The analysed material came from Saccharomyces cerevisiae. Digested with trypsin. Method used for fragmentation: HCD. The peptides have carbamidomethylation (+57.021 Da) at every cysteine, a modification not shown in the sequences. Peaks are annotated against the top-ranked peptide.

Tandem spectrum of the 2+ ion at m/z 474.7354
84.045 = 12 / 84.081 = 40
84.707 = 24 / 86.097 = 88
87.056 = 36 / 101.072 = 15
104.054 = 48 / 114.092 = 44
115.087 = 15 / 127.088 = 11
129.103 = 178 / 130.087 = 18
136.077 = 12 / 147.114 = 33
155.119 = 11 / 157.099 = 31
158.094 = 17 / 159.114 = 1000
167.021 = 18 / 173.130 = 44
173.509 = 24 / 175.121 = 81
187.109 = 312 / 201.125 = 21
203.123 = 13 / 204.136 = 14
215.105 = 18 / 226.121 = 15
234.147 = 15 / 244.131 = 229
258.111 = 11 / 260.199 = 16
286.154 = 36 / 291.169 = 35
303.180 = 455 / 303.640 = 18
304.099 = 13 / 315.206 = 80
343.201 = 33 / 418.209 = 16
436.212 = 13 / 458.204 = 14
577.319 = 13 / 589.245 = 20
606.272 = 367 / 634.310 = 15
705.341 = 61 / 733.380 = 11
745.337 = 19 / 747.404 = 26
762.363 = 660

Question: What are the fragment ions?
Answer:
* 175.121 = y_1 +R
* 303.180 = y_2 +Q
* 418.209 = y_3 +D
* 606.272 = y_5 +MG
* 303.640 = y_5++
* 705.341 = y_6 +V
* 762.363 = y_7 +G
* 187.109 = b_2 +SV
* 244.131 = b_3 +G
* 343.201 = b_4 +V
* 158.094 = y_1-NH3
* 286.154 = y_2-NH3
* 458.204 = y_4-NH3
* 589.245 = y_5-NH3
* 745.337 = y_7-NH3
* 226.121 = b_3-H2O
* 159.114 = a_2
* 315.206 = a_4
* 129.103 = VG-CO internal
* 157.099 = VG internal
* 304.099 = MGD internal
* 84.045 = imm Q-NH3
* 101.072 = imm Q
* 104.054 = imm M

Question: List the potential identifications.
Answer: SVGVMGDQR, probability 99%

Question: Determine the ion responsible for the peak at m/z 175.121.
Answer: That peak, m/z 175.121, is y_1: the last residue (R), charge 1+.

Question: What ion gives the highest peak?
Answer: m/z 159.114, ion a_2, the first 2 residues (SV), charge 1+, minus CO.